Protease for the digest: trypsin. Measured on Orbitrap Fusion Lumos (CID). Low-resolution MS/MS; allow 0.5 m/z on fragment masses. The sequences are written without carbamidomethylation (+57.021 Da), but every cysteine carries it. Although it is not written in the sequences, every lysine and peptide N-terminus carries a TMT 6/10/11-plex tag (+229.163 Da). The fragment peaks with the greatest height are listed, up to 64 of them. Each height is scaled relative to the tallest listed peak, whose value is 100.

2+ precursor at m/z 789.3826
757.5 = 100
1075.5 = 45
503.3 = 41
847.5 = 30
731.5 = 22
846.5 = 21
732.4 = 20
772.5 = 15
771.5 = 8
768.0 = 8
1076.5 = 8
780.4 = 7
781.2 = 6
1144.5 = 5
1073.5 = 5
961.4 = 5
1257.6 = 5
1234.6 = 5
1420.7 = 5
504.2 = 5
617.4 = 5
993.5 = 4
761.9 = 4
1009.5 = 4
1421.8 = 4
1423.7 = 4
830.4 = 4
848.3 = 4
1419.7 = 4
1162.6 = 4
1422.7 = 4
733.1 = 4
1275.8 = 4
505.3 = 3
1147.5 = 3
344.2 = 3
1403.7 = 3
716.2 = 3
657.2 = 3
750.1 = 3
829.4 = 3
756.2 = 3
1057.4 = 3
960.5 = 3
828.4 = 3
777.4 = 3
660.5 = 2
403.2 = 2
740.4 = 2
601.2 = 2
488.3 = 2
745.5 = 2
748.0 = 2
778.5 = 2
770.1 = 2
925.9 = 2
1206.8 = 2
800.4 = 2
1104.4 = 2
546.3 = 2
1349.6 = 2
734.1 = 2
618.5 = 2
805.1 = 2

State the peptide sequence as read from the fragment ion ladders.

The precursor has m/z 789.3826 and charge 2+, which gives a neutral mass of 1576.751 Da.

Series: y; read from: C-terminus; start: water plus a proton (19.018):
y ion 503.3: +484.3 = an unresolved gap
y ion 731.5: +228.2 = tentatively D + L/I, or E + V, or M + P, or N + N, order unknown
y ion 846.5: +115.0 = D
y ion 961.4: +114.9 = D
y ion 1147.5: +186.1 = tentatively W, or A + D, or E + G, or S + V, order unknown
y ion 1234.6: +87.1 = S
Difference between MH+ and the last y ion: 343.2 = N with the terminal +229.16

b ladder, starting at 1.007 for a proton, read from the N-terminus:
b1 344.2: +343.2 = N with the terminal +229.16
b3 488.3: +144.1 = tentatively G + S, order unknown
b4 617.4: +129.1 = E
b5 732.4: +115.0 = D
b6 847.5: +115.1 = D
b7 960.5: +113.0 = L/I
b8 1075.5: +115.0 = D
b9 1162.6: +87.1 = S
b11 1403.7: +241.1 = tentatively L/I + Q, order unknown
Remaining mass between the last b ion and MH+ - H2O: 156.0 = R

The complement of y 1147.5 lies 57.0 from b 488.3: G

Putting the steps together: NSGEDDLDS<241.1>R. This is not a full sequence. L stands for leucine or isoleucine, which have the same mass.

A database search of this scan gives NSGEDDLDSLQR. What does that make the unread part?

LQ weighs 241.143, for the gap of 241.1.
Its calculated mass is 1576.753 Da, and the precursor gives 1576.751.

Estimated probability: 0.99
Explained peaks: b1 at 344.2, a2 at 403.2, b3 at 488.3, y4 at 503.3, y4 M+1 at 504.2, b4 at 617.4, y6 at 731.5, b5 at 732.4, prec-H2O(2+) at 780.4, b6-NH3 at 830.4, y7 at 846.5, b6 at 847.5, b6 M+1 at 848.3, b7 at 960.5, y8 at 961.4, b8-H2O at 1057.4, y9-NH3 at 1073.5, b8 at 1075.5, b8 M+1 at 1076.5, b9-H2O at 1144.5, y10 at 1147.5, b9 at 1162.6, y11 at 1234.6, b10-H2O at 1257.6, b11 at 1403.7